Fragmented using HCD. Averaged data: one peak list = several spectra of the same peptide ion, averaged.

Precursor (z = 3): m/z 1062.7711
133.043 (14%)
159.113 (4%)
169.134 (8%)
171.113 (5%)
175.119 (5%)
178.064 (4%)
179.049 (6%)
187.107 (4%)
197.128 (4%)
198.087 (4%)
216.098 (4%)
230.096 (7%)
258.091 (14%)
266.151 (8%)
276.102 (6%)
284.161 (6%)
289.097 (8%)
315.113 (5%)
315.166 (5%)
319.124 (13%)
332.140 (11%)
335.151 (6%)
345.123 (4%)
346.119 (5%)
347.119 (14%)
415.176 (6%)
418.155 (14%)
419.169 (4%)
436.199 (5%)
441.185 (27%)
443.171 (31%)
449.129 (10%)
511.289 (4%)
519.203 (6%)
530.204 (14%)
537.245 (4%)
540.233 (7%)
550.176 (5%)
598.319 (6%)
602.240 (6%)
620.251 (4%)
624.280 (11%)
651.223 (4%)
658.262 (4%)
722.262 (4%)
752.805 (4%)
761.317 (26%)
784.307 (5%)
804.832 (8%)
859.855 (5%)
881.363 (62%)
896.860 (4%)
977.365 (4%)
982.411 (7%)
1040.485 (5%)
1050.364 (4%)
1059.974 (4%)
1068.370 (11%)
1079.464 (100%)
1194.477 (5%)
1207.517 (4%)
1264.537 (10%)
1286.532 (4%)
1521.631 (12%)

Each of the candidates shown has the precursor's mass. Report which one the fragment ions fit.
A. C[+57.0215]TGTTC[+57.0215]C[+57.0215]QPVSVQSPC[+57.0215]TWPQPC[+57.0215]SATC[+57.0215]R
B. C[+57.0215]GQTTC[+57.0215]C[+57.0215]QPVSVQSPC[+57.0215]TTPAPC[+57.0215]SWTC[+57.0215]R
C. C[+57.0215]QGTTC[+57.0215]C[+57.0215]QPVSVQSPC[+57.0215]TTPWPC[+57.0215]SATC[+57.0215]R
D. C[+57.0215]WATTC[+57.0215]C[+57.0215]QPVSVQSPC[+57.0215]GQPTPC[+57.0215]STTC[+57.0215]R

D fits best. Totals of matched b and y ions: 3 for A, 5 for B, 6 for C and 21 for D.

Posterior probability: 99%
Matched peaks: y(9) (1079.464); y(7) (881.363); internal PC[+57.0215]GQ (443.171); y(7)++ (441.185); y(13)++ (761.317); a(1) (133.043); b(3) (418.155); internal PC[+57.0215] (258.091); b(2) (347.119); a(2) (319.124); y(13) (1521.631); b(8) (1068.370); y(5) (624.280); internal C[+57.0215]C[+57.0215]Q (449.129); internal PVS-H2O (266.151); internal C[+57.0215]Q (289.097); internal PV-CO (169.134); y(14)++ (804.832); y(9)++ (540.233); internal PC[+57.0215]-CO (230.096); y(8) (982.411); internal PVS (284.161); b(4) (519.203); y(2) (335.151); b(5)-H2O (602.240); internal PVSVQS (598.319); internal C[+57.0215]GQ (346.119); y(1) (175.119); y(15)-H2O++ (859.855); y(6) (784.307); y(3) (436.199); internal SVQ (315.166); internal PC[+57.0215]G (315.113); internal TC[+57.0215]C[+57.0215]Q (550.176); y(4) (537.245); b(8)-H2O (1050.364); internal VS (187.107); internal PV (197.128); internal PVSVQ (511.289); y(3)-NH3 (419.169); y(19)++ (1059.974); internal SPC[+57.0215] (345.123); b(5) (620.251); y(10) (1207.517); y(13)-NH3++ (752.805); internal QS-H2O (198.087); internal QS (216.098); internal VS-CO (159.113)